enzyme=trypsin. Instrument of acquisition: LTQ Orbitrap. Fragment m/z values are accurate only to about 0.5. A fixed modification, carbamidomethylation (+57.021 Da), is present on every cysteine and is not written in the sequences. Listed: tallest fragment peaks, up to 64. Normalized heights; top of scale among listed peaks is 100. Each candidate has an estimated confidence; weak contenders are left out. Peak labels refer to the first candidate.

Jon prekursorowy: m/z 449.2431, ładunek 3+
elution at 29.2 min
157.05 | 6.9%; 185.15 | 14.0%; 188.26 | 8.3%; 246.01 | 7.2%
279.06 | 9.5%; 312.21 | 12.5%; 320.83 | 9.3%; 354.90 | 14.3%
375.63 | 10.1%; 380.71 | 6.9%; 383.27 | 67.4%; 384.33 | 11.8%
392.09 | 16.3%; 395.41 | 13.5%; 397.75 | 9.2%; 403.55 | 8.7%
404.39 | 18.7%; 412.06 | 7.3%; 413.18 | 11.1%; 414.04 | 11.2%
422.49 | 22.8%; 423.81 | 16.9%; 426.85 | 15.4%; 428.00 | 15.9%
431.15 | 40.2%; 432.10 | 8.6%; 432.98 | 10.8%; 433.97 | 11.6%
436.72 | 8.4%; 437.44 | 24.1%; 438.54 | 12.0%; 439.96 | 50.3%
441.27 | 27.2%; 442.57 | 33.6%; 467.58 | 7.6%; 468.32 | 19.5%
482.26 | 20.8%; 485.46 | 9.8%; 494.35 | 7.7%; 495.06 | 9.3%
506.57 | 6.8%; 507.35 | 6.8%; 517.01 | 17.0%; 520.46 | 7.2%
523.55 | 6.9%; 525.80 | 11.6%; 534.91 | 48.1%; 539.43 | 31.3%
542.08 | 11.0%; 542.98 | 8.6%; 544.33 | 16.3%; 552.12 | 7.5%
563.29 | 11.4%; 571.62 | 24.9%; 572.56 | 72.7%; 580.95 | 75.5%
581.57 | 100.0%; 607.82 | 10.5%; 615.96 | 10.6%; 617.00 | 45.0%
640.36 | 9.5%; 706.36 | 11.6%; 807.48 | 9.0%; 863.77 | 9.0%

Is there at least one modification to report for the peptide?
Yes, it has a heavy SILAC label on K4 and a heavy SILAC label on R12.

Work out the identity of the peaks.
b2 at 185.15, y2 at 312.21, y6++ at 320.83, y3 at 383.27, y3 isotope at 384.33, b7-H2O++ at 395.41, b7++ at 404.39, b8++ at 432.98, y4 or b9++ at 482.26, y9++ at 517.01, y5 at 539.43, y10++ at 581.57, y11++ at 617.00, y6 at 640.36, b6 at 706.36, b7 at 807.48

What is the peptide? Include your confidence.
LAEK[Label:13C(6)]EETGVAMR[Label:13C(6)]
Chance of being right: 99%

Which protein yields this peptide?
Protein-glutamine gamma-glutamyltransferase 2 (Tgm2, P21981), residues 465 to 476.